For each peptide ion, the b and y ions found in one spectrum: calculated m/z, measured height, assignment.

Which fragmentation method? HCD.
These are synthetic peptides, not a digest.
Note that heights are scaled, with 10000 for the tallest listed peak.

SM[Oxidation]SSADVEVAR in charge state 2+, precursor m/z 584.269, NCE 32
	ion 175.119: 725 (y1)
	ion 235.075: 3313 (b2)
	ion 246.156: 649 (y2)
	ion 322.107: 816 (b3)
	ion 345.224: 821 (y3)
	ion 474.267: 1186 (y4)
	ion 540.753: 129 (y10(2+))
	ion 573.336: 2379 (y5)
	ion 688.362: 2457 (y6)
	ion 759.400: 3328 (y7)
	ion 846.432: 2915 (y8)
	ion 933.464: 10000 (y9)

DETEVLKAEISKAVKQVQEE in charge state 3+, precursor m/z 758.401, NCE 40
	ion 148.060: 10000 (y1)
	ion 245.077: 9136 (b2)
	ion 346.124: 2150 (b3)
	ion 405.162: 469 (y3)
	ion 475.167: 2671 (b4)
	ion 574.235: 1390 (b5)
	ion 687.320: 910 (b6)
	ion 760.384: 934 (y6)
	ion 859.452: 653 (y7)
	ion 886.452: 876 (b8)
	ion 930.489: 571 (y8)

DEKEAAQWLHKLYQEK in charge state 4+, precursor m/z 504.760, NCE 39
	ion 147.113: 3928 (y1)
	ion 187.090: 510 (b3(2+))
	ion 245.077: 1781 (b2)
	ion 276.155: 2727 (y2)
	ion 322.648: 450 (b6(2+))
	ion 353.538: 333 (y8(3+))
	ion 373.172: 967 (b3)
	ion 404.214: 1659 (y3)
	ion 404.732: 572 (y6(2+))
	ion 473.261: 10000 (y7(2+))
	ion 502.214: 3870 (b4)
	ion 529.803: 2866 (y8(2+))
	ion 567.277: 4424 (y4)
	ion 573.251: 5781 (b5)
	ion 591.321: 749 (y14(3+))
	ion 622.843: 2722 (y9(2+))
	ion 644.289: 2272 (b6)
	ion 680.361: 5366 (y5)
	ion 686.872: 380 (y10(2+))
	ion 722.391: 347 (y11(2+))
	ion 757.909: 341 (y12(2+))
	ion 772.347: 521 (b7)
	ion 808.456: 5415 (y6)
	ion 945.515: 3279 (y7)
	ion 958.427: 220 (b8)
	ion 1058.599: 688 (y8)
	ion 1244.679: 197 (y9)

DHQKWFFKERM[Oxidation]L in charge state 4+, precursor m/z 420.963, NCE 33
	ion 132.102: 1054 (y1)
	ion 253.093: 10000 (b2)
	ion 255.127: 117 (b4(2+))
	ion 279.137: 181 (y2)
	ion 282.644: 82 (y4(2+))
	ion 329.509: 57 (y7(3+))
	ion 346.692: 1637 (y5(2+))
	ion 348.167: 1420 (b5(2+))
	ion 373.191: 95 (b8(3+))
	ion 381.152: 2981 (b3)
	ion 416.205: 83 (b9(3+))
	ion 420.226: 2465 (y6(2+))
	ion 421.701: 703 (b6(2+))
	ion 434.234: 184 (y9(3+))
	ion 435.238: 1071 (y3)
	ion 468.239: 451 (b10(3+))
	ion 493.760: 3237 (y7(2+))
	ion 495.235: 222 (b7(2+))
	ion 509.247: 795 (b4)
	ion 517.250: 282 (b11(3+))
	ion 522.606: 233 (y11(3+))
	ion 559.283: 86 (b8(2+))
	ion 564.281: 2034 (y4)
	ion 586.800: 545 (y8(2+))
	ion 692.376: 1509 (y5)
	ion 695.326: 143 (b5)
	ion 839.444: 527 (y6)
	ion 842.394: 134 (b6)
	ion 986.513: 170 (y7)
	ion 989.463: 49 (b7)

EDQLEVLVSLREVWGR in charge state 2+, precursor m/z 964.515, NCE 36
	ion 175.119: 5918 (y1)
	ion 232.140: 970 (y2)
	ion 373.135: 3486 (b3)
	ion 486.219: 1737 (b4)
	ion 517.288: 1354 (y4)
	ion 615.262: 1332 (b5)
	ion 646.331: 1353 (y5)
	ion 657.388: 3374 (y11(2+))
	ion 714.330: 1268 (b6)
	ion 778.451: 1119 (y13(2+))
	ion 827.415: 1340 (b7)
	ion 842.481: 10000 (y14(2+))
	ion 899.994: 1342 (y15(2+))

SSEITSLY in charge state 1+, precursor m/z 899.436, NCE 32
	ion 175.071: 1656 (b2)
	ion 182.081: 703 (y1)
	ion 295.165: 2620 (y2)
	ion 304.114: 10000 (b3)
	ion 382.197: 189 (y3)
	ion 417.198: 3652 (b4)
	ion 483.245: 268 (y4)
	ion 518.246: 2373 (b5)
	ion 605.278: 1037 (b6)
	ion 718.362: 327 (b7)

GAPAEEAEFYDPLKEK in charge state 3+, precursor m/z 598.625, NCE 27
	ion 129.066: 1685 (b2)
	ion 147.113: 401 (y1)
	ion 226.119: 386 (b3)
	ion 276.155: 452 (y2)
	ion 297.156: 151 (b4)
	ion 307.697: 3447 (y5(2+))
	ion 365.211: 726 (y6(2+))
	ion 404.250: 444 (y3)
	ion 446.742: 873 (y7(2+))
	ion 517.334: 253 (y4)
	ion 520.277: 1486 (y8(2+))
	ion 584.798: 301 (y9(2+))
	ion 614.387: 4994 (y5)
	ion 620.316: 866 (y10(2+))
	ion 684.838: 882 (y11(2+))
	ion 729.414: 2220 (y6)
	ion 749.359: 3359 (y12(2+))
	ion 784.878: 4639 (y13(2+))
	ion 833.404: 10000 (y14(2+))
	ion 892.477: 1662 (y7)
	ion 1039.546: 814 (y8)
	ion 1168.589: 405 (y9)
	ion 1239.626: 367 (y10)
	ion 1368.668: 165 (y11)
	ion 1497.711: 56 (y12)